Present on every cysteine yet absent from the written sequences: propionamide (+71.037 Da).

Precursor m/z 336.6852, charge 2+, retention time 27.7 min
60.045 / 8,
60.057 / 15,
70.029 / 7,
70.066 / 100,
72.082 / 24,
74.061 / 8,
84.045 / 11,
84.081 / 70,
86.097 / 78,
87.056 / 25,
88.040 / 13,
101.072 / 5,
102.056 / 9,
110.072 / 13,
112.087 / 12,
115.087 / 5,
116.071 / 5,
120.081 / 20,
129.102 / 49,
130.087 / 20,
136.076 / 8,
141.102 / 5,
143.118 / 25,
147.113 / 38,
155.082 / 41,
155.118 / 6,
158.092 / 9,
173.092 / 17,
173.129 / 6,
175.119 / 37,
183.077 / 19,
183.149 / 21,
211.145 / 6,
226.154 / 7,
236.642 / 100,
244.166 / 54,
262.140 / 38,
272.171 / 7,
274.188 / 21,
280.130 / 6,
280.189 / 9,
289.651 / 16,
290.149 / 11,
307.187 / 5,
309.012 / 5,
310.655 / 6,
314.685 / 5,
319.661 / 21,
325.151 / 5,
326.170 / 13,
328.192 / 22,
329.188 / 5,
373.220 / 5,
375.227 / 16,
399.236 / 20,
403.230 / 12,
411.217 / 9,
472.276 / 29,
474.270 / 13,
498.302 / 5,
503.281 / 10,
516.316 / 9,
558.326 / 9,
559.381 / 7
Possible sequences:
  NGGSIPK	90%
Mods: none | Chemical formula: C28H49N9O10 | Bonds covered: 3 of 6 | Source protein: CGG triplet repeat-binding protein 1 (CGGBP1, Q9UFW8)
Interpreted peaks: 60.045: S immonium; 70.066: P immonium; 84.081: K-NH3 immonium; 86.097: L/I immonium; 87.056: a1; 129.102: y1-H2O; 130.087: y1-NH3; 147.113: y1; 226.154: y2-H2O; 244.166: y2; 558.326: y6

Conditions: The sample is from Homo sapiens. Experimental condition: material: anti-Flag immunoprecipitate from whole-cell lysate; extract: Flag affinity pull-down, SDS-PAGE gel bands. Proteolysis: trypsin. Data were collected with HCD fragmentation on Q Exactive HF.